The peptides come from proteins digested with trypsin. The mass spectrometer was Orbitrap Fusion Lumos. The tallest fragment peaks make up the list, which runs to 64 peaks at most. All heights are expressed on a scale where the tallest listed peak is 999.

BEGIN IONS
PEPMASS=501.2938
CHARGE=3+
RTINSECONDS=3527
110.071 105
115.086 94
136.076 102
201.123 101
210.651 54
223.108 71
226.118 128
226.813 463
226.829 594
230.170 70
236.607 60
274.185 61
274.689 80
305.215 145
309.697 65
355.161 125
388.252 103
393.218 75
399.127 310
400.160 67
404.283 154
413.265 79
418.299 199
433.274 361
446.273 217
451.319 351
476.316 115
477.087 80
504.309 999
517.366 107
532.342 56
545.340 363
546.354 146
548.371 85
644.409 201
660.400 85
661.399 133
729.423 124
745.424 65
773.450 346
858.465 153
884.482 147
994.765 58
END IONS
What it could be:
1. (+304.21)-GAAPQEVVSAIR	99%
Molecular formula: C59[13C]7H113N17[15N]2O20
Theoretical neutral mass: 1500.8585 Da
Precursor mass error: +0.7 ppm
Share of listed intensity explained: 46%
Bond coverage: 6 of 11
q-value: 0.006
Fragment annotation: 226.118 (internal PQ), 305.215 (whole tag), 355.161 (internal PQE), 433.274 (b(2)), 446.273 (y(4)), 476.316 (a(3)), 504.309 (b(3)), 545.340 (y(5)), 644.409 (y(6)), 729.423 (b(5)), 773.450 (y(7)), 858.465 (b(6)), 884.482 (y(8)-NH3)